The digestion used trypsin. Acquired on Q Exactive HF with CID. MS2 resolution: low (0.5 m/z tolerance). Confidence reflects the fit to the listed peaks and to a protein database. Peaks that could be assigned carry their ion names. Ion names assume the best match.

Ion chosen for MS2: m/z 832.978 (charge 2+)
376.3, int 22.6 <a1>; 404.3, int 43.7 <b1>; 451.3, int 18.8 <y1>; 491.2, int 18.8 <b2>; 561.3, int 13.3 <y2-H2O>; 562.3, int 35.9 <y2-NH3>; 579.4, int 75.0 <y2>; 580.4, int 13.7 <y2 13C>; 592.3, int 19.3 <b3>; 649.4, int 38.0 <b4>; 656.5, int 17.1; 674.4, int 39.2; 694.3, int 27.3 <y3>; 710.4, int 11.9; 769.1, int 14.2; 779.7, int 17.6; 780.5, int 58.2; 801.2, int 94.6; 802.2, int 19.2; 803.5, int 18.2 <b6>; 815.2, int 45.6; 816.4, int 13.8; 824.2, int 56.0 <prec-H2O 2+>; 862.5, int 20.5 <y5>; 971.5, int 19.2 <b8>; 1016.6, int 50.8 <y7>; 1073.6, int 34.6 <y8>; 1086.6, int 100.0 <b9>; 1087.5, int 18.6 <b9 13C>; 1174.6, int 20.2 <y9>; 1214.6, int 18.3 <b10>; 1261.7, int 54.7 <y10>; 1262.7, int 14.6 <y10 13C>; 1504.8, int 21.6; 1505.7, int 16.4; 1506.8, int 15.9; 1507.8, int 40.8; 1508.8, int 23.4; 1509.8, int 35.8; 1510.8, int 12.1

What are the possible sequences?
* (tmtpro)-VSTGPGPADQK(tmtpro) (confidence 99%)

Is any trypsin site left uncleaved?
No site was missed.

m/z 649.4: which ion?
For m/z 649.4, the assignment is b4: the first 4 residues (VSTG), charge 1+.